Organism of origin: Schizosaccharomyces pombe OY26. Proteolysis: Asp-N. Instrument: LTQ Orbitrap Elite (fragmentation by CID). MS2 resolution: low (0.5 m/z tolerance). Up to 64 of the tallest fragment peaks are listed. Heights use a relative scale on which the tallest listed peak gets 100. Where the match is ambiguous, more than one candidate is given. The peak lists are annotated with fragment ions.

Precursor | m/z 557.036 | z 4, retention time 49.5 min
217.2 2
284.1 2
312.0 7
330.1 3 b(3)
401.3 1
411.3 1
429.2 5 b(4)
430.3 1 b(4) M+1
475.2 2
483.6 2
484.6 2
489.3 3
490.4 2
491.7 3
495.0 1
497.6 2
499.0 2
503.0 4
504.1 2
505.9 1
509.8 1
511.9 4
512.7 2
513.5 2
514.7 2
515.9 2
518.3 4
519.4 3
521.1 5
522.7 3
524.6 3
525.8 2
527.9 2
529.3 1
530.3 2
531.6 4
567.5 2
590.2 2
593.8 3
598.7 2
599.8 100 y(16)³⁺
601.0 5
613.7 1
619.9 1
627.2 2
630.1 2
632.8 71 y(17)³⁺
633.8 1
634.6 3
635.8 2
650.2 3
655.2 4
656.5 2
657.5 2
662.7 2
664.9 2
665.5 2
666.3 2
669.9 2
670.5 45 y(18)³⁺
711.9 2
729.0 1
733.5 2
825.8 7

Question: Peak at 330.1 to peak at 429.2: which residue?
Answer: Observed difference: 99.1. Matching residue: valine (V). Residue mass: 99.1.

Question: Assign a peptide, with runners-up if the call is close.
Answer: DTLVFPSHQGGANHVYRKQA [confident, 99%]